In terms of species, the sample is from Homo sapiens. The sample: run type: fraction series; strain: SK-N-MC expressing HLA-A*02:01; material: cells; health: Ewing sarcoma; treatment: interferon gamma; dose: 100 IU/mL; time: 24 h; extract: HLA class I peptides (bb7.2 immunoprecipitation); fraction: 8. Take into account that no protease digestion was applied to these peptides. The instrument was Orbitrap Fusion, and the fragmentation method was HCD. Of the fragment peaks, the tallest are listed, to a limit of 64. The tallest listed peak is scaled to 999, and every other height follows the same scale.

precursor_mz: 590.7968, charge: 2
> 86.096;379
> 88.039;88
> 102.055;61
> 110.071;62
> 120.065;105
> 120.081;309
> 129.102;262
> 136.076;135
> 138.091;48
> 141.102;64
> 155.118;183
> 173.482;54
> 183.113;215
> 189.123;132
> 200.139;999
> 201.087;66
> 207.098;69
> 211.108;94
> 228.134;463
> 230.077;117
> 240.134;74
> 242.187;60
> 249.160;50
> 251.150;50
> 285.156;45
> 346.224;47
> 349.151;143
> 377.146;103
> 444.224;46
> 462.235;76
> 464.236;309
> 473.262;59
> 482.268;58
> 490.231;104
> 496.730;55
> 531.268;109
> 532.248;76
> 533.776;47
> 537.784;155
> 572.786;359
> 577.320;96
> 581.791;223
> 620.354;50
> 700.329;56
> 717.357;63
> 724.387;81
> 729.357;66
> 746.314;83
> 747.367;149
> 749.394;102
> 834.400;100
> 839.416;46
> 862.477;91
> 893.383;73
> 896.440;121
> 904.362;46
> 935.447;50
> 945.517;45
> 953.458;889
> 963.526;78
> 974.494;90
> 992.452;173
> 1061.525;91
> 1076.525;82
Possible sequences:
1) NLGGDFIKEST, very high
PTMs: none
Formula: C51H81N13O19
Precursor error: +1.6 ppm
Matched intensity: 58%
Protein's organism: Homo sapiens
Observed mass: 1179.579 Da
Stretches of unproven order: K8-E9
Explained peaks: 120.065 y1; 207.098 y2; 464.236 y4; 577.320 y5; 724.387 y6; 839.416 y7; 896.440 y8; 953.458 y9; 533.776 y10(2+); 228.134 b2; 285.156 b3; 717.357 b7; 974.494 b9; 1061.525 b10; 531.268 b10(2+); 102.055 y1-H2O; 935.447 y9-H2O; 211.108 b2-NH3; 700.329 b7-NH3; 200.139 a2; 581.791 prec-H2O(2+); 230.077 internal GGD; 242.187 internal IK; 377.146 internal GGDF; 86.096 L/I immonium; 88.039 D immonium; 120.081 F immonium
Another precursor seems to contribute: HLLQQELTEA (2+), giving 251.150 b2; 620.354 b5; 749.394 b6; 862.477 b7; 963.526 b8